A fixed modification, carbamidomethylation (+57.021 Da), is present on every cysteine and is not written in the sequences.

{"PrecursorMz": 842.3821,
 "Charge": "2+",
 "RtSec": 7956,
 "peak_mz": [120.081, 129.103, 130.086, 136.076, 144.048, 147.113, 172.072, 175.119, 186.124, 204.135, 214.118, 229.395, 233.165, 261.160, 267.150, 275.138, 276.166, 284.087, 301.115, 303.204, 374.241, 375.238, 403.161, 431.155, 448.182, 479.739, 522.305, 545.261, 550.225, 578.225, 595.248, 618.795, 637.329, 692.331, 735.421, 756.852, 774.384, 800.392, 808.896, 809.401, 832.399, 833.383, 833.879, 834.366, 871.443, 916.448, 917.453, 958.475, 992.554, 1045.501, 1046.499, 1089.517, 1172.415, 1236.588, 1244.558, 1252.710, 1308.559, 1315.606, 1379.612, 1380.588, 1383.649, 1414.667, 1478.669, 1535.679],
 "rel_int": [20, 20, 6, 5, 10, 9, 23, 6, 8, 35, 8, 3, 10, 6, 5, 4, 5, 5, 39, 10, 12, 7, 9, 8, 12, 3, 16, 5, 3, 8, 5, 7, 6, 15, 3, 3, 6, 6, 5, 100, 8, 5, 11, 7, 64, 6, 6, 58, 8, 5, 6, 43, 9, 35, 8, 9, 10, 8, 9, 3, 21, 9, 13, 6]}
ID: NGEFFMSPHDFVTR, very high, 99%
Modified residues: none
Precursor mass error: -0.9 ppm
Explained intensity: 52%
Bond coverage: 12 of 13
Protein: Electrogenic aspartate/glutamate antiporter SLC25A13, mitochondrial (Slc25a13, Q9QXX4)
Position in protein: 30-43
Species: Mus musculus
Neutral mass: 1682.750 Da
What each peak is: 120.08 = Imm-F | 172.07 = b2 | 175.12 = y1 | 276.17 = y2 | 284.09 = b3-NH3 | 301.12 = b3 | 375.24 = y3 | 431.16 = b4-NH3 | 448.18 = b4 | 479.74 = y8^2 | 522.31 = y4 | 545.26 = y9^2 | 578.23 = b5-NH3 | 595.25 = b5 | 618.80 = y10^2 | 637.33 = y5 | 692.33 = y11^2 | 756.85 = y12^2 | 774.38 = y6 | 833.38 = prec-H2O^2 | 833.88 = prec-NH3^2 | 871.44 = y7 | 958.48 = y8 | 1089.52 = y9 | 1236.59 = y10 | 1383.65 = y11

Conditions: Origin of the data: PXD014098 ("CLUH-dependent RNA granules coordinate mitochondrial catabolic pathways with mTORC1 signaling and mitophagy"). The sample was sourced from Mus musculus. Sample conditions: material: primary hepatocytes; genotype: liver-specific Cluh knockout. Proteolysis: trypsin. Instrument and fragmentation method: Q Exactive, HCD.